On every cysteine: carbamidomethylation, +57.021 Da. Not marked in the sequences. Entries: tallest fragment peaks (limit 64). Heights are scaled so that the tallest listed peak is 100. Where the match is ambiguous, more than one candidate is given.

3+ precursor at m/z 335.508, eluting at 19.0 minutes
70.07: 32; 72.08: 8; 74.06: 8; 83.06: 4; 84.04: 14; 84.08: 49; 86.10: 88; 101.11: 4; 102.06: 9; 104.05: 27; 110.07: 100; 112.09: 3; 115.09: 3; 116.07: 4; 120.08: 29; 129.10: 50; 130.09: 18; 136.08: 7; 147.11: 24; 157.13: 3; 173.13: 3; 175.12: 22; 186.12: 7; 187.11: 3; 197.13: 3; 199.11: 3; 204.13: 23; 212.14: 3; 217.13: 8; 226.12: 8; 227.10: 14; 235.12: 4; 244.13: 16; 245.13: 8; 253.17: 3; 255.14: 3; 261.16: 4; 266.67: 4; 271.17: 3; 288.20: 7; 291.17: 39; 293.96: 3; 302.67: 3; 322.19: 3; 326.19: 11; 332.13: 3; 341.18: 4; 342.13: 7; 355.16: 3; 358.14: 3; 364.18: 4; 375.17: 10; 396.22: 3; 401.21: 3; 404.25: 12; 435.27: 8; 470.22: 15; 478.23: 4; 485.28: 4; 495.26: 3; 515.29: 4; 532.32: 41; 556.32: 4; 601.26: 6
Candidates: {"KDPEMISGK": 0.99}
Mods: none; Elemental formula: C42H73N11O15S; Cleavages seen: 7 of 8; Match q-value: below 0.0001; Protein: Mitochondrial pyruvate carrier-like protein,Mitochondrial pyruvate carrier 1,Probable mitochondrial pyruvate carrier 1 (MEDL_38706, A0A8S3T180); Observed mass: 1003.502 Da; Order taken from the database: K1-D2
Marked peaks:
70.07	imm(P)
74.06	y1++
84.04	imm(E-H2O)
84.08	imm(K-NH3)
86.10	imm(L/I)
101.11	a1+
102.06	imm(E)
104.05	imm(M)
129.10	y1-H2O+
130.09	y1-NH3+
147.11	y1+
186.12	y2-H2O+
187.11	y2-NH3+
204.13	y2+
226.12	b2-H2O+
227.10	b2-NH3+
244.13	b2+
291.17	y3+
341.18	b3+
342.13	int. DPE
358.14	int. PEM
404.25	y4+
470.22	b4+
601.26	b5+

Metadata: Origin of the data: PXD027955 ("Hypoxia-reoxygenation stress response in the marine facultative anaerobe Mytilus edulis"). Species: Mytilus edulis. The study tests how isolated mitochondria of the blue mussel respond to acute hypoxia-reoxygenation stress (10 min anoxia then 15 min reoxygenation) compared with normoxic controls. Enriched mitochondrial phosphoproteins were analysed by label-free LC-MS/MS in five biological replicates per condition. The sample: material: digestive gland mitochondria; extract: phosphoprotein enrichment; treatment: normoxic control. The digest was prepared with trypsin. Instrument: Q Exactive.